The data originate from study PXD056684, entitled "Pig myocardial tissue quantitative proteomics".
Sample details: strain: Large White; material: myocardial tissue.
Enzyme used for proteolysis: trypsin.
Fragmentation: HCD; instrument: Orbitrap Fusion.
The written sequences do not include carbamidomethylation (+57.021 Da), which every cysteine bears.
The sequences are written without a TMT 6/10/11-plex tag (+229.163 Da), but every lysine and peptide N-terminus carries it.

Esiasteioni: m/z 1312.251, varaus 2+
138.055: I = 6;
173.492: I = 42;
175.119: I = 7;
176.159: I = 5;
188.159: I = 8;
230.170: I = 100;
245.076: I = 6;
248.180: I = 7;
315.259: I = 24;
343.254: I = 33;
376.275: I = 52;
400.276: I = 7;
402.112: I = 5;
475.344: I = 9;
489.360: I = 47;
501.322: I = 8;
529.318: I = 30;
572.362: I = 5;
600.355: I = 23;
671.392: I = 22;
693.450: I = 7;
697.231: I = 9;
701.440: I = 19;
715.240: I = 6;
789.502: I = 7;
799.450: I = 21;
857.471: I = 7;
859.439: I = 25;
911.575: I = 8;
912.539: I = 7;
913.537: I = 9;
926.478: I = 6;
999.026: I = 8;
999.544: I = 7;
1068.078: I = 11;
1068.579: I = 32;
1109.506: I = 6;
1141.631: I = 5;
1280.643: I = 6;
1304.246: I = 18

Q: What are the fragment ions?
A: whole tag = 230.170; a1 = 315.259; b1 = 343.254; y1 = 376.275; b2 = 400.276; y2 = 489.360; a3 = 501.322; b3 = 529.318; a4 = 572.362; b4 = 600.355; b5 = 671.392; y4 = 701.440; b6 = 799.450; y6 = 911.575; b7 = 912.539; b18^2 = 1068.078

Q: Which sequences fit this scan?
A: LGEAAQLSCQIVGRPLPDIK 99%